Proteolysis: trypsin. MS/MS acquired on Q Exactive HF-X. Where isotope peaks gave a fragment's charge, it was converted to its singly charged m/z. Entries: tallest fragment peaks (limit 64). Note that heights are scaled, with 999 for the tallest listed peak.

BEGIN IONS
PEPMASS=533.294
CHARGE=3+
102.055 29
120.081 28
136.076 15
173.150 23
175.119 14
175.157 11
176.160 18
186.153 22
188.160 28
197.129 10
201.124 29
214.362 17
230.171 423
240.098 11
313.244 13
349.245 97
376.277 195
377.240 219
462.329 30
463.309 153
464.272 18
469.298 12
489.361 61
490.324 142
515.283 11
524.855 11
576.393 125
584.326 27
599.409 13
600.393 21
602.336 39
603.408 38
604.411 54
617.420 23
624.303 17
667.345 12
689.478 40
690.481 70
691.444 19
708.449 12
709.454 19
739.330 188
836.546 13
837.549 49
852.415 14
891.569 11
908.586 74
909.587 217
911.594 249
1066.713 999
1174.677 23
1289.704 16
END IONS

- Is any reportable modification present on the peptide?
  Yes, record a TMT 6/10/11-plex tag on the N-terminus, carbamidomethylation on C3 and a TMT 6/10/11-plex tag on K9.

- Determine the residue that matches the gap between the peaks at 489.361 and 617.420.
  The gap amounts to 128.059; the matching residue is glutamine (Q) at residue mass 128.059.

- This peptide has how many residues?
  The peptide is 9 residues long.

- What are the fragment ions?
  immonium E	102.055
immonium F	120.081
tag ion	230.171
a1+	349.245
y1+	376.277
b1+	377.240
b2+	464.272
y2+	489.361
y3-H2O+	599.409
y3-NH3+	600.393
y3+	617.420
b3+	624.303
b4+	739.330
b5+	852.415

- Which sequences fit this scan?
  (tmt)-FSC(cam)DIEQLK(tmt), secure

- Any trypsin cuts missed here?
  There are none.

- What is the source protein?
  SPATS2-like protein (SPATS2L, Q9NUQ6), residues 337 to 345.

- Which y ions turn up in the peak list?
  y1, y2 and y3.